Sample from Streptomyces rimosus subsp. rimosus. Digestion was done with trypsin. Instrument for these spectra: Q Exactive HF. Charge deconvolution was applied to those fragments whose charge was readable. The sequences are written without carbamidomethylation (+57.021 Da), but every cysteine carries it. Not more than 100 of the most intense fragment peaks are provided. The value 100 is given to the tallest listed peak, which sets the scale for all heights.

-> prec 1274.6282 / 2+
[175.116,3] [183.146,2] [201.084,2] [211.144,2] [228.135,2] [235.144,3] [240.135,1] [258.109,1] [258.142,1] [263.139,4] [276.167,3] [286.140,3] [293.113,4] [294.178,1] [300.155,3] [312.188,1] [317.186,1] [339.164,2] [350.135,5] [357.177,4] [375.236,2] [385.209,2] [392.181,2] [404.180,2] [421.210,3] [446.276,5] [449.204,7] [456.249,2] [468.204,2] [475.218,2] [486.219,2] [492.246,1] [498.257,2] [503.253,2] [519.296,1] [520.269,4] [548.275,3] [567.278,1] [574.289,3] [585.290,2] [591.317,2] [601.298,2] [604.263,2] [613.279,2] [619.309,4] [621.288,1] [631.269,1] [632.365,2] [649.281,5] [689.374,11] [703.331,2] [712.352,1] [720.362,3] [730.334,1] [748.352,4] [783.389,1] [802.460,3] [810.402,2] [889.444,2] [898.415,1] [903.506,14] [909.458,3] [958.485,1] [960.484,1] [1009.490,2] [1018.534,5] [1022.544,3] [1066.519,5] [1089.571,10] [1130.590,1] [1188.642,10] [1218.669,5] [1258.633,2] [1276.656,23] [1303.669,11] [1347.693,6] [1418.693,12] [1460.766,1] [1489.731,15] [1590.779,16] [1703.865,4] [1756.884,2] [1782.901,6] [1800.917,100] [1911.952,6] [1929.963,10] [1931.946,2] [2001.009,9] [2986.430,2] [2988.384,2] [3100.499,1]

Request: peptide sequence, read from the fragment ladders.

The precursor sits at m/z 1274.6282 with charge 2+, so the neutral mass is 2547.242 Da.

Starting from water plus a proton (19.018), the y series reads from the C-terminus:
y1 175.116: +156.098 = R
y2 276.167: +101.051 = T
y3 375.236: +99.069 = V
y4 446.276: +71.040 = A
y6 689.374: +243.098 = possibly D + Q, or E + N, or G + W (order not shown)
y7 802.460: +113.086 = L/I
y8 903.506: +101.046 = T
y9 1018.534: +115.028 = D
y10 1089.571: +71.037 = A
y11 1188.642: +99.071 = V
y12 1303.669: +115.027 = D
y13 1418.693: +115.024 = D
y14 1489.731: +71.038 = A
y15 1590.779: +101.048 = T
y16 1703.865: +113.086 = L/I
y17 1800.917: +97.052 = P
y18 1929.963: +129.046 = E
y19 2001.009: +71.046 = A
From the last y ion up to MH+: 547.24 = an open gap

Starting from a proton (1.007), the b series reads from the N-terminus:
b2 263.139: +262.132 = possibly V + Y (order not shown)
b3 392.181: +129.042 = E
b4 449.204: +57.023 = G
b5 548.275: +99.071 = V
b6 619.309: +71.034 = A
b7 748.352: +129.043 = E
b9 958.485: +210.133 = possibly L/I + P (order not shown)

So far the sequence reads [262.132]EGVAEPLTADDVADTL[243.098]AVTR, with masses in place of the unread parts. Mass does not tell L from I, so L stands for either.

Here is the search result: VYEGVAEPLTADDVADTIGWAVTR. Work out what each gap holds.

262.132 = VY (calculated 262.132)
243.098 = GW (calculated 243.101)
Peptide mass: 2547.249 Da (calculated).

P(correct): 99%
What each peak is:
175.116 → y1+
211.144 → int. PL
228.135 → int. GVA
235.144 → a2+
263.139 → b2+
276.167 → y2+
286.140 → int. EGV
293.113 → int. YE
300.155 → int. VAE
350.135 → int. YEG
357.177 → int. EGVA
375.236 → y3+
392.181 → b3+
421.210 → a4+
446.276 → y4+
449.204 → b4+
498.257 → int. PLTAD
548.275 → b5+
591.317 → a6+
601.298 → b6-H2O+
613.279 → int. PLTADD
619.309 → b6+
689.374 → y6+
720.362 → a7+
730.334 → b7-H2O+
748.352 → b7+
802.460 → y7+
903.506 → y8+
958.485 → b9+
1018.534 → y9+
1089.571 → y10+
1188.642 → y11+
1303.669 → y12+
1418.693 → y13+
1489.731 → y14+
1590.779 → y15+
1703.865 → y16+
1782.901 → y17-H2O+
1800.917 → y17+
1911.952 → y18-H2O+
1929.963 → y18+
2001.009 → y19+